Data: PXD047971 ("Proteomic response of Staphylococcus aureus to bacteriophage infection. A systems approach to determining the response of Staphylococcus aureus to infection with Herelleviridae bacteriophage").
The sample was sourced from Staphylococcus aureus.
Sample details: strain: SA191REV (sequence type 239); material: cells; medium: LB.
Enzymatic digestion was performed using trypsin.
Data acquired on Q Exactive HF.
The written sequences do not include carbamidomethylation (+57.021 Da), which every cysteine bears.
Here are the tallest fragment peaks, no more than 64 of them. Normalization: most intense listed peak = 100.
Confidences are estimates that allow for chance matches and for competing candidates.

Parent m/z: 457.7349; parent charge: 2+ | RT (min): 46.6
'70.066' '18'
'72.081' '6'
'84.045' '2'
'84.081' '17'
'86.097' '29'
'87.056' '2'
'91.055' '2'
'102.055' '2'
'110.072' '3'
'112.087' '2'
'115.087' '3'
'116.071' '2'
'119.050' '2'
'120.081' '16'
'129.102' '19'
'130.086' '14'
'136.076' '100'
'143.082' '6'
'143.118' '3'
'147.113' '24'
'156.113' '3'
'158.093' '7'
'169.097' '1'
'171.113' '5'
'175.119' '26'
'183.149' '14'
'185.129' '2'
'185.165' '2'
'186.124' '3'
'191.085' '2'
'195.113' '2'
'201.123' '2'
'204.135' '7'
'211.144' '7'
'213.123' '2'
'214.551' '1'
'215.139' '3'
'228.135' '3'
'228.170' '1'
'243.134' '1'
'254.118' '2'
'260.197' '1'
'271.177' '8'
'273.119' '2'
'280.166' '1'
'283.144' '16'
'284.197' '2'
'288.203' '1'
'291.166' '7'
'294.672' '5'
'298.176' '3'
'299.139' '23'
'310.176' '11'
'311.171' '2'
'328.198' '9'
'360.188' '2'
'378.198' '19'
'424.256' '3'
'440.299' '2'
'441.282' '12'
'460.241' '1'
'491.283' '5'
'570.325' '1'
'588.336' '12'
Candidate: YYPISSGK (very strong)
Formula: C43H63N9O13
Error: +0.8 ppm
Share of listed intensity explained: 64%
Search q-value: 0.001
Protein match: UDP-N-acetylglucosamine--N-acetylmuramyl-(pentapeptide) pyrophosphoryl-undecaprenol N-acetylglucosamine transferase (murG, P65481)
Organism: Staphylococcus aureus
Neutral mass: 913.455 Da
Ions assigned:
  147.113 y1
  204.135 y2
  291.166 y3
  378.198 y4
  491.283 y5
  588.336 y6
  294.672 y6(2+)
  129.102 y1-H2O
  130.086 y1-NH3
  186.124 y2-H2O
  360.188 y4-H2O
  570.325 y6-H2O
  299.139 a2
  183.149 internal-PI-CO
  201.123 internal-IS
  211.144 internal-PI
  280.166 internal-PIS-H2O
  298.176 internal-PIS
  70.066 immonium P
  84.081 immonium K-NH3
  86.097 immonium L/I
  136.076 immonium Y